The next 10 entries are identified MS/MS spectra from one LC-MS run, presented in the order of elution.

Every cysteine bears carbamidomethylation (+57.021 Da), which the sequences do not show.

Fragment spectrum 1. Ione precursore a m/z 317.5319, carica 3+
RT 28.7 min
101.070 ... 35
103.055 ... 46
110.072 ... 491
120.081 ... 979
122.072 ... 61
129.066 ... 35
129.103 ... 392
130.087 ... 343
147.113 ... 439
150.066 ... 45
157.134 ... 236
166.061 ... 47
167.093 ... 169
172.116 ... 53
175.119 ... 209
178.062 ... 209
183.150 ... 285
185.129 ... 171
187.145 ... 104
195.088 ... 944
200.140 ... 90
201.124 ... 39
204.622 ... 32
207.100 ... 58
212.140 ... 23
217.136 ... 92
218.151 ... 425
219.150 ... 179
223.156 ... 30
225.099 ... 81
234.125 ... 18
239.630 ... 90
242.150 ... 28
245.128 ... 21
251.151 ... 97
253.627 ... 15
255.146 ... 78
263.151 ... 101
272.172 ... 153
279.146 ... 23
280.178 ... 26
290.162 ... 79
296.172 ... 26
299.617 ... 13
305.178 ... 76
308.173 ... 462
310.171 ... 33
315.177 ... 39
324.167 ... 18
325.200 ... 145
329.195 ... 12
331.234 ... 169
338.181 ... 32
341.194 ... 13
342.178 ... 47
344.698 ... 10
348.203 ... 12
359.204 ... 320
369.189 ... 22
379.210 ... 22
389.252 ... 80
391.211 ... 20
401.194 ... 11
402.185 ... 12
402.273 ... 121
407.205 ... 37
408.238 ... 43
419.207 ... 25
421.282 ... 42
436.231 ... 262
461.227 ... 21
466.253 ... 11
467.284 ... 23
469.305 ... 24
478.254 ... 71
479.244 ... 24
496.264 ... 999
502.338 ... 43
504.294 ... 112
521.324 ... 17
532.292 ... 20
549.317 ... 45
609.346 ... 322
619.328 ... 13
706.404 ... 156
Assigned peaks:
y1 +K	147.113
y2 +A	218.151
y3 +L	331.234
y4 +A	402.273
b2 +GH	195.088
b3 +I	308.173
b4 +Q	436.231
b5 +L	549.317
y1-H2O	129.103
y1-NH3	130.087
y2-H2O	200.140
y2-NH3	201.124
b3-H2O	290.162
b4-NH3	419.207
b5-NH3	532.292
a2	167.093
a3	280.178
a4	408.238
a5	521.324
internal HIQ	379.210
imm Q	101.070
imm H	110.072
ID: GHIQLALAK, probability 0.99
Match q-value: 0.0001; From protein: Xaa-Pro aminopeptidase (HMPREF9195_01675, A0AA87NM14); Residues whose order the peaks leave open: G1-H2
Probably co-isolated: VFPLHSPR [z=3] - y1 175.119, y2 272.172, y3 359.204, y4 496.264, y5 609.346, y6 706.404

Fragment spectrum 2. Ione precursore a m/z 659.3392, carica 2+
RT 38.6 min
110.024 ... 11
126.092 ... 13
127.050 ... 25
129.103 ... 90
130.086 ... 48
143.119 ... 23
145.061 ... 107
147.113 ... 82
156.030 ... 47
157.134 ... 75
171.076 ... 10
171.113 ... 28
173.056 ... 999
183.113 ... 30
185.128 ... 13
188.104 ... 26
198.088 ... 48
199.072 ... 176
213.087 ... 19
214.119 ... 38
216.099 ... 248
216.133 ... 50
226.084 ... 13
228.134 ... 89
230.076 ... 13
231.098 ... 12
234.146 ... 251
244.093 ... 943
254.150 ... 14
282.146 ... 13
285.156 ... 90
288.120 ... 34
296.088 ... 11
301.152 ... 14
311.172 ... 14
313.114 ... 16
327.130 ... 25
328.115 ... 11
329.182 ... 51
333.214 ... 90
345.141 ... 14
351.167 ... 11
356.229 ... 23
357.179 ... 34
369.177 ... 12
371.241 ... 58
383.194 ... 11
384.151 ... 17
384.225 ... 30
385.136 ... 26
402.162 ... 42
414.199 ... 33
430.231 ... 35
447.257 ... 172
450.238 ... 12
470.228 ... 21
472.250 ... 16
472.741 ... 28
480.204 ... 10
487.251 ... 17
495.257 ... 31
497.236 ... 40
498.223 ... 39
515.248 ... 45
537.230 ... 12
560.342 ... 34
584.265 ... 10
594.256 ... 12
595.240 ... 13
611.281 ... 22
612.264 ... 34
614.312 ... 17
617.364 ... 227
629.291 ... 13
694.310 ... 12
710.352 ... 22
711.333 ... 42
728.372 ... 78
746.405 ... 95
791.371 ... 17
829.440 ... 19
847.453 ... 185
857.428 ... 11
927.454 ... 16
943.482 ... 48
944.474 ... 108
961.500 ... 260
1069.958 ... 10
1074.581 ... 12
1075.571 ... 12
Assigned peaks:
y1 +K	147.113
y2 +S	234.146
y3 +V	333.214
y4 +N	447.257
y5 +L	560.342
y6 +G	617.364
y7 +E	746.405
y8 +T	847.453
y9 +N	961.500
y10 +I	1074.581
b2 +DG	173.056
b3 +A	244.093
b4 +I	357.179
y1-H2O	129.103
y1-NH3	130.086
y2-H2O	216.133
y4-NH3	430.231
y8-H2O	829.440
y9-H2O	943.482
y9-NH3	944.474
y9-H2O²⁺	472.250
y9-NH3²⁺	472.741
b3-H2O	226.084
a2	145.061
a3	216.099
a4	329.182
internal GL-CO	143.119
internal AI-CO	157.134
internal GL	171.113
internal AI	185.128
internal TE-H2O	213.087
internal NV	214.119
internal IN	228.134
internal TE	231.098
internal GLN	285.156
internal TEG	288.120
internal NVS	301.152
internal NTE-H2O	327.130
internal NTE	345.141
internal GLNV	384.225
internal NTEG	402.162
internal EGLN	414.199
ID: DGAINTEGLNVSK, probability 0.99
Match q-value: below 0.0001; From protein: Phosphoenolpyruvate carboxykinase [GTP] (pckG, A0AA87NJW4); Residues whose order the peaks leave open: D1-G2

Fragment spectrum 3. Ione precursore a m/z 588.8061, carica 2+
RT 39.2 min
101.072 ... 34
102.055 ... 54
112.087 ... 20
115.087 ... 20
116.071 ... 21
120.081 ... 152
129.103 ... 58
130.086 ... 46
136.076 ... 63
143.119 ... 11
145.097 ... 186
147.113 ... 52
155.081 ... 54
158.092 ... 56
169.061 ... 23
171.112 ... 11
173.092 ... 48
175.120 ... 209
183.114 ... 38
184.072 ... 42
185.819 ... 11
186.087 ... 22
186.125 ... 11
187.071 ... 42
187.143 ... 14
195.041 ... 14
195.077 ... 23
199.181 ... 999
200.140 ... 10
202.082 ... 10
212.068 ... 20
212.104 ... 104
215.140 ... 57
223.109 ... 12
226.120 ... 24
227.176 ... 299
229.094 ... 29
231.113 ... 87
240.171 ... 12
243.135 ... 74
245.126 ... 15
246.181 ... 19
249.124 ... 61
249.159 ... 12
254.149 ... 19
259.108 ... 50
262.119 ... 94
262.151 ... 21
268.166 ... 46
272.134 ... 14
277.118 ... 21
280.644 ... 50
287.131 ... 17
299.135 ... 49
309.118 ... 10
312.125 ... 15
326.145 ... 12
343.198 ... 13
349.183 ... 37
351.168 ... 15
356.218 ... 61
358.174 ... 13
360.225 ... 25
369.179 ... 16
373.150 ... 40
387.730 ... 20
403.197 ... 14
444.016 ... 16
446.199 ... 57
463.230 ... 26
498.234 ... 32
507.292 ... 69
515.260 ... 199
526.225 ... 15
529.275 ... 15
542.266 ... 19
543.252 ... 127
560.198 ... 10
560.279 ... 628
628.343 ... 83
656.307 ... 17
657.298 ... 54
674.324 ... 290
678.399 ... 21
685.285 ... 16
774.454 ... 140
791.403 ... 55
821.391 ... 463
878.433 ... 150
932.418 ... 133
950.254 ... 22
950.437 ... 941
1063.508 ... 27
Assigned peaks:
y1 +R	175.120
y2 +S	262.151
y3 +S	349.183
y4 +N	463.230
y5 +P	560.279
y5²⁺	280.644
y6 +N	674.324
y7 +F	821.391
y8 +E	950.437
y9 +I	1063.508
b2 +LI	227.176
b3 +E	356.218
y1-NH3	158.092
y2-NH3	245.126
y4-NH3	446.199
y5-H2O	542.266
y5-NH3	543.252
y5-NH3²⁺	272.134
y6-H2O	656.307
y6-NH3	657.298
y8-H2O	932.418
a2	199.181
internal NS-H2O	184.072
internal NS	202.082
internal NP	212.104
internal IE-CO	215.140
internal IE	243.135
internal EF-CO	249.124
internal EF-H2O	259.108
internal FN	262.119
internal EF	277.118
internal PNS	299.135
internal NPN	326.145
imm E	102.055
imm R-NH3	112.087
imm F	120.081
ID: LIEFNPNSSR, probability 0.99
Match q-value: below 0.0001; From protein: C-terminal processing peptidase (HMPREF9195_00595, A0AA87NSE1); Residues whose order the peaks leave open: none
Probably co-isolated: TANNPGIFNVK [z=2] - y1 147.113, b2 173.092, y2 246.181, y3 360.225, b5 498.234, y4 507.292, y7 774.454

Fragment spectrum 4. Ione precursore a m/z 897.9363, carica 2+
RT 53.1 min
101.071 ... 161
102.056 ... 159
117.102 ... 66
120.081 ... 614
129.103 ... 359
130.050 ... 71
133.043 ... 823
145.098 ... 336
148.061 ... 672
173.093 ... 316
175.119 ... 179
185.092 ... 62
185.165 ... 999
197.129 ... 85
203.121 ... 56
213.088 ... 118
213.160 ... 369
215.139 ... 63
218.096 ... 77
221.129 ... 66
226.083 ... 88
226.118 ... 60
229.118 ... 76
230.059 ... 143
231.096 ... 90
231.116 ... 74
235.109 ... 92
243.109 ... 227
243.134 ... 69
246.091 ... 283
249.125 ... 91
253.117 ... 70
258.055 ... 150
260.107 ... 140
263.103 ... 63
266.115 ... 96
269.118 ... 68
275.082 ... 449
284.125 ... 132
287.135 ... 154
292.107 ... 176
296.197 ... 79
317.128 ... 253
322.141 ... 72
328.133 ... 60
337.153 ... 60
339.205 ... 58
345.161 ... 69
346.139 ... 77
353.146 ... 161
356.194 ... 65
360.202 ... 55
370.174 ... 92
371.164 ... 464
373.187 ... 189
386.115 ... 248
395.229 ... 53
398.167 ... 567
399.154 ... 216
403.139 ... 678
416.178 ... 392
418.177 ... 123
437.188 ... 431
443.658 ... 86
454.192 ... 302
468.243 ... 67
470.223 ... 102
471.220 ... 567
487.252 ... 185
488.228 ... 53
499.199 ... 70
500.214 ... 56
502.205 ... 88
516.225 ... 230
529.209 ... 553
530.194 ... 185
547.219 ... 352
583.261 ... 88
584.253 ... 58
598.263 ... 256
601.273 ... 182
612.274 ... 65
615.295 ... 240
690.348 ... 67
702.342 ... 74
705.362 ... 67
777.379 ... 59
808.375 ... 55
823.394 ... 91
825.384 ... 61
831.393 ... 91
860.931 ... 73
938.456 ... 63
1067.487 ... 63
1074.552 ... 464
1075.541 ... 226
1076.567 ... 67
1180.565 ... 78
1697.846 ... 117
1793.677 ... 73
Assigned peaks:
y1 +E	148.061
y8	938.456
y9 +E	1067.487
y10 +I	1180.565
b2 +IV	213.160
b3 +C	373.187
b5 +NQ	615.295
y1-H2O	130.050
b5-NH3	598.263
a2	185.165
imm Q	101.071
imm E	102.056
imm F	120.081
imm C(cam)	133.043
ID: IVCNQIEDKIDFTAE, probability 0.90
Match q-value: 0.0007; From protein: Flagellar Assembly Protein A N-terminal region domain-containing protein (HMPREF9195_01537, A0AA87NLS8); Residues whose order the peaks leave open: I1-V2, N4-Q5, D8-A14

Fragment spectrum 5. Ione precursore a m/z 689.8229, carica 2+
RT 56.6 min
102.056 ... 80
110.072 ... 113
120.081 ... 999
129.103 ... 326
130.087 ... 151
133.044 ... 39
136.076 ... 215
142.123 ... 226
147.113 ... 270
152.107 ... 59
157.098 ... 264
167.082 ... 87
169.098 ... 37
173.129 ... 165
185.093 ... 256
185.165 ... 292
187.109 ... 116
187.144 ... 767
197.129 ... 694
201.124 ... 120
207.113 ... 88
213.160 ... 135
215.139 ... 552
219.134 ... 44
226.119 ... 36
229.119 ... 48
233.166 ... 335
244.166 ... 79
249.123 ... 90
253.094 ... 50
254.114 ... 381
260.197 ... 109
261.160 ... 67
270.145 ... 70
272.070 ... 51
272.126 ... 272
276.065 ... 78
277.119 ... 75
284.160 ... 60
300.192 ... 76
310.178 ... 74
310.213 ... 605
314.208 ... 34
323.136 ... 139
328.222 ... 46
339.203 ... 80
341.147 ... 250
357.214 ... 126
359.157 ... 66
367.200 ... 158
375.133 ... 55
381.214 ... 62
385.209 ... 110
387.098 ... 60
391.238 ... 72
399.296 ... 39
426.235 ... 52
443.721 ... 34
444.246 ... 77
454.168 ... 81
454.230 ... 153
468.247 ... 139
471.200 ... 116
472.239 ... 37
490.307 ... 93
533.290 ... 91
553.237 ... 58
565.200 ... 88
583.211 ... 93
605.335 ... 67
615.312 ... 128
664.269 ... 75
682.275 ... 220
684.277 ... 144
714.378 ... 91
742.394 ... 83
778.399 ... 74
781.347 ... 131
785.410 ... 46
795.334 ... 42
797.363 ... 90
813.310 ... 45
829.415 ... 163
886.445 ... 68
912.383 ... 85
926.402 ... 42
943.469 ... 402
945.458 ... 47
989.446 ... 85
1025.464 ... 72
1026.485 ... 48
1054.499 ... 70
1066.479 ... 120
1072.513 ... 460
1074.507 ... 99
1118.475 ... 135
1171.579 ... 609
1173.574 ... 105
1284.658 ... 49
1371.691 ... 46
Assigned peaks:
y1 +K	147.113
y2 +Y	310.178
y3 +A	381.214
y4 +S	468.247
y5 +F	615.312
y6 +V	714.378
y7 +D	829.415
y8 +C	989.446
y9 +E	1118.475
b2 +IF	261.160
y1-H2O	129.103
y1-NH3	130.087
a2	233.166
imm E	102.056
imm F	120.081
imm C(cam)	133.044
imm Y	136.076
ID: IFECDVFSAYK, probability 0.99
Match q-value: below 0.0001; From protein: Glycoside hydrolase family 57 N-terminal domain-containing protein (HMPREF9195_01934, A0AA87TEH8); Residues whose order the peaks leave open: I1-F2
Probably co-isolated: ITLVSPSSIVEGGSHDVMLK [z=3] - b2 215.139, y2 260.197, b3 328.222, y3 391.238, y4 490.307, y5 605.335, y6 742.394, y8 886.445, y9 943.469, y10 1072.513, y11 1171.579, y12 1284.658, y13 1371.691

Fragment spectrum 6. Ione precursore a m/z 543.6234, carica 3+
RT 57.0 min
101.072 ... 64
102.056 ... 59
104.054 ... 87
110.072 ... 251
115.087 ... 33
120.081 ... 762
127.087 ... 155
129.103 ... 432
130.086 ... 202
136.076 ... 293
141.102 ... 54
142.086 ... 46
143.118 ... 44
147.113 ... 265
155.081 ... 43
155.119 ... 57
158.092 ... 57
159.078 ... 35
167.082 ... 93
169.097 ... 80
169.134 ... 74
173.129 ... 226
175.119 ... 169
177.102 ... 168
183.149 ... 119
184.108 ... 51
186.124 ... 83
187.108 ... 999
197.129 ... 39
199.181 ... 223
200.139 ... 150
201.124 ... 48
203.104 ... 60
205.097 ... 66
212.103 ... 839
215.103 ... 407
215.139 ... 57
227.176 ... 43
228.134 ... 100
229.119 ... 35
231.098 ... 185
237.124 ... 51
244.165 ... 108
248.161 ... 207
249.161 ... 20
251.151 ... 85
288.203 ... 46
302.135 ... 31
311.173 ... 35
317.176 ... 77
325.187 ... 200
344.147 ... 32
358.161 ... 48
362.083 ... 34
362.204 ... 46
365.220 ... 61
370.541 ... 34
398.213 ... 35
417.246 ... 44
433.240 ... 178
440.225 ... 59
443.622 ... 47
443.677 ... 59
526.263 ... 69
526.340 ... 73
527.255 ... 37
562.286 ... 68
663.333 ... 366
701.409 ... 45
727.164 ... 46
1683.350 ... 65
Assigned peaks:
y1 +K	147.113
y2 +T	248.161
y3 +N	362.204
y4 +A	433.240
y5 +E	562.286
y6 +T	663.333
b2 +DV	215.103
y1-H2O	129.103
y1-NH3	130.086
a2	187.108
internal TEA	302.135
internal LPN	325.187
internal PNINS	526.263
imm E	102.056
ID: DVLPNINSITEANTK, probability 0.99
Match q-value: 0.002; From protein: Uncharacterized protein (HMPREF9195_00410, A0AA87TFN1); Residues whose order the peaks leave open: D1-V2, L3-I9

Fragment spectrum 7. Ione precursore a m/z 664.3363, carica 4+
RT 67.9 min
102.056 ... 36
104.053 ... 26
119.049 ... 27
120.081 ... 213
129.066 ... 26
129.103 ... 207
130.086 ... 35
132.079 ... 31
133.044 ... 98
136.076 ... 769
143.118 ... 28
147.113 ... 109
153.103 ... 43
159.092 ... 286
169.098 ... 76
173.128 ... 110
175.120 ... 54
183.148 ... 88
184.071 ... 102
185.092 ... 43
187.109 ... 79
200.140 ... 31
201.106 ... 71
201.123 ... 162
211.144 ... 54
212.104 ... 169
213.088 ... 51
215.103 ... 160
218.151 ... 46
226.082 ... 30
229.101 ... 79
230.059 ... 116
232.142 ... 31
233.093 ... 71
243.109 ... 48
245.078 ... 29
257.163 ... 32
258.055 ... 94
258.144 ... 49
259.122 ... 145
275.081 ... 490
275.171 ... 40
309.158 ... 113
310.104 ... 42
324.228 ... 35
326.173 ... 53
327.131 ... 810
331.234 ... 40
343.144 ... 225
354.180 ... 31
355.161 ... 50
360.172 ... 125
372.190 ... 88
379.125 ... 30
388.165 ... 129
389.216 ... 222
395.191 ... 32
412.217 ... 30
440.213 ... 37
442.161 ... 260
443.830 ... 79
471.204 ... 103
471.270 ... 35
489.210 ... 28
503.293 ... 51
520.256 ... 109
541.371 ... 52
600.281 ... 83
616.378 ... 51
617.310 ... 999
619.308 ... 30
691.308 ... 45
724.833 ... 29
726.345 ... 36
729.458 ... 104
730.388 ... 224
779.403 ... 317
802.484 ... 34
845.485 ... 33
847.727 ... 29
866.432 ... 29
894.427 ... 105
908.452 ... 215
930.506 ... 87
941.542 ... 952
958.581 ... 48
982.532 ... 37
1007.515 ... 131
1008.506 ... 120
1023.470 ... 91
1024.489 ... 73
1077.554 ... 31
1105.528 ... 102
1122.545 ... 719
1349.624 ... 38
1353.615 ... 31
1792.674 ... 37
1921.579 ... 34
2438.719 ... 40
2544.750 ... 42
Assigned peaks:
y1 +K	147.113
y2 +Q	275.171
y3 +N	389.216
y4 +M	520.256
y5 +P	617.310
y5²⁺	309.158
y6 +L	730.388
y8 +SI	930.506
b2 +VD	215.103
b6	726.345
b8 +PA	894.427
b9 +L	1007.515
b10 +D	1122.545
b13²⁺ +PND	724.833
y1-H2O	129.103
y1-NH3	130.086
y2-H2O	257.163
y2-NH3	258.144
y3-NH3	372.190
y5-NH3	600.281
b6-NH3²⁺	355.161
b10-NH3	1105.528
a2	187.109
a8	866.432
internal ILP	324.228
internal LDP	326.173
internal DPN	327.131
internal PMN	343.144
internal LDPN	440.213
internal DPND	442.161
internal PMNQ	471.204
imm E	102.056
imm M	104.053
imm Y	136.076
ID: VDEPREPALDPNDLYSILPMNQK, probability 0.99
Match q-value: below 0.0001; From protein: Glutaconyl-CoA decarboxylase subunit alpha (HMPREF9195_01433, A0AA87TER5); Residues whose order the peaks leave open: V1-D2, E3-E6, P7-A8, P11-D13, L14-Y15, S16-I17
Probably co-isolated: CNLPDILSAIGR [z=2] - y1 175.120, y2 232.142, b2 275.081, b3 388.165, y5 503.293, y6 616.378, y7 729.458, y9 941.542

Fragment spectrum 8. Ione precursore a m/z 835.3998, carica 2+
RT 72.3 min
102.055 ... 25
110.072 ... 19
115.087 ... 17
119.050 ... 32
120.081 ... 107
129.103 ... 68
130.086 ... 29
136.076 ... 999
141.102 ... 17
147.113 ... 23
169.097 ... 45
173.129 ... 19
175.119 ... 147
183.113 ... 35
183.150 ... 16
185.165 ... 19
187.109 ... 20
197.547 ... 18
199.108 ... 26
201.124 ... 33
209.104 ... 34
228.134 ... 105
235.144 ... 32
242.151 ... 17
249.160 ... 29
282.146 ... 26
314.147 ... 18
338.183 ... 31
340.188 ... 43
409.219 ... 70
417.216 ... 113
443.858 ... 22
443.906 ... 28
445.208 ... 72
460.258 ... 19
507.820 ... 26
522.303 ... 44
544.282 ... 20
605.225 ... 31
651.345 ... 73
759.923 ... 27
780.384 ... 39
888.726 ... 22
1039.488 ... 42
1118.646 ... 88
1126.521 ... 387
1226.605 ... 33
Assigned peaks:
y1 +R	175.119
y2 +Y	338.183
y3 +A	409.219
y4 +I	522.303
y5 +E	651.345
y6 +E	780.384
y8 +CV	1039.488
y9 +S	1126.521
b3 +[-17.0265]-QGL	282.146
b4 +Y	445.208
b5 +V	544.282
a4	417.216
internal VS-H2O	169.097
internal VS	187.109
imm E	102.055
imm Y	136.076
ID: [-17.0265]-QGLYVSCVEEIAYR, probability 0.99
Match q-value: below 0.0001; From protein: Glucose-1-phosphate thymidylyltransferase (HMPREF9195_00280, A0AA87NNK2); Residues whose order the peaks leave open: Q1-L3, C7-V8

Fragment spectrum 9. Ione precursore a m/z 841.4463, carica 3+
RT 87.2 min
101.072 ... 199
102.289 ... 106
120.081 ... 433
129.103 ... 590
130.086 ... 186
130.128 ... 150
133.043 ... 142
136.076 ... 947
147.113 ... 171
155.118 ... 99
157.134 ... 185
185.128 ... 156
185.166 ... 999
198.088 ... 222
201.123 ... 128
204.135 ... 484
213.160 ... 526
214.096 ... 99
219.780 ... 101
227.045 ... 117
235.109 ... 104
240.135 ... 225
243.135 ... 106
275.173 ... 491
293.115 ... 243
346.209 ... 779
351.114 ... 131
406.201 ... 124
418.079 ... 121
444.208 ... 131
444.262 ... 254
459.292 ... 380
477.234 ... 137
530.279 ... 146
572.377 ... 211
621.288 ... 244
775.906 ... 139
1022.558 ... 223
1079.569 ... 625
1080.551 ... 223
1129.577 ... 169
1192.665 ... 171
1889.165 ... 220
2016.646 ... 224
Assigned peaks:
y1 +K	147.113
y2 +G	204.135
y3 +A	275.173
y4 +A	346.209
y5 +I	459.292
y6 +L	572.377
y10	1022.558
y11 +G	1079.569
y12 +I	1192.665
b2 +LV	213.160
b5 +TTD	530.279
y1-H2O	129.103
y1-NH3	130.086
a2	185.166
internal LA-CO	157.134
internal LA	185.128
internal VT	201.123
internal AY	235.109
internal EL	243.135
internal YE	293.115
internal YEL	406.201
internal AYEL	477.234
imm C(cam)	133.043
imm Y	136.076
ID: LVTTDVACAAGSLAIGSAYELIAAGK, probability 0.90
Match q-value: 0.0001; From protein: Ketosynthase family 3 (KS3) domain-containing protein (HMPREF9195_00727, A0AA87NND1); Residues whose order the peaks leave open: L1-V2, T3-D5, V6-A14, S17-E20

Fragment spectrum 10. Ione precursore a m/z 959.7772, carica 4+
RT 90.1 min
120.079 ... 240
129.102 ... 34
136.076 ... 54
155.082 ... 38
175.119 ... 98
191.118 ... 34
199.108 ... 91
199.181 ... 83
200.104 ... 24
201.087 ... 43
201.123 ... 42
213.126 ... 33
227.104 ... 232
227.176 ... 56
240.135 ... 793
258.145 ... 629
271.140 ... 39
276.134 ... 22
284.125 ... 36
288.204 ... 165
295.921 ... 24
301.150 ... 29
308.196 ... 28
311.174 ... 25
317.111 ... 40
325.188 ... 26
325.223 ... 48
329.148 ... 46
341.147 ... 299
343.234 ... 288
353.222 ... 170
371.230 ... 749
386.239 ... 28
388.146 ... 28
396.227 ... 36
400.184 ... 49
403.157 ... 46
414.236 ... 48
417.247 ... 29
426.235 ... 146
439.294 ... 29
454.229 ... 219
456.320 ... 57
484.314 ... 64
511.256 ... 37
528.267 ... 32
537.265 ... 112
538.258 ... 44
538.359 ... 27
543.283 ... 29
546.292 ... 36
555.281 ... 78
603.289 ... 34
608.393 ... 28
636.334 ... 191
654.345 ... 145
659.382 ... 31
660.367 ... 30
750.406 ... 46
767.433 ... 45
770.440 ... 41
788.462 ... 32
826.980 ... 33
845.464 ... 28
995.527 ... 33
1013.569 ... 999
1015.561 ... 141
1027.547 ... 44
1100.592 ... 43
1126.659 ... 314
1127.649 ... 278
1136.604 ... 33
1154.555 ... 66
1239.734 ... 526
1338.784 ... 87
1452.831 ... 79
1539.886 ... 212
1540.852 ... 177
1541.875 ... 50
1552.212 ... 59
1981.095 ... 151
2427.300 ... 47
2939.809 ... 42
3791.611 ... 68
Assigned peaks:
y1 +R	175.119
y2 +I	288.204
y3 +E	417.247
y4 +E	546.292
y5 +L	659.382
y8 +PEK	1013.569
y9 +L	1126.659
y10 +I	1239.734
y11 +V	1338.784
y12 +N	1452.831
y13 +S	1539.886
y13²⁺	770.440
y14²⁺ +L	826.980
y18	1981.095
b3 +GSI	258.145
b4 +I	371.230
b5 +I	484.314
b3-H2O	240.135
b4-H2O	353.222
a4	343.234
a5	456.320
internal PE-CO	199.108
internal II-CO	199.181
internal AGA	200.104
internal AE	201.087
internal SI	201.123
internal PE	227.104
internal II	227.176
internal AGAA	271.140
internal FAG	276.134
internal SNV	301.150
internal DSN	317.111
internal GAAE	329.148
internal PEN	341.147
internal DSNA	388.146
internal LSNV	414.236
internal IPEN	454.229
internal PENIT	555.281
internal PENITV	654.345
imm F	120.079
ID: GSIIIPENITVIDSNAFAGAAELSNVILPEKLEEIR, probability 0.90
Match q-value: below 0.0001; From protein: Bacterial repeat domain-containing protein (HMPREF9195_01529, A0AA87TEI9); Residues whose order the peaks leave open: G1-I3, P6-A18, G19-E22, P29-K31

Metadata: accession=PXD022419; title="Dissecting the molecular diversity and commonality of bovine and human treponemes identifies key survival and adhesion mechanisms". Conditions of this sample: material: cell pellet. Proteolytic enzyme: trypsin. Spectra from Q Exactive.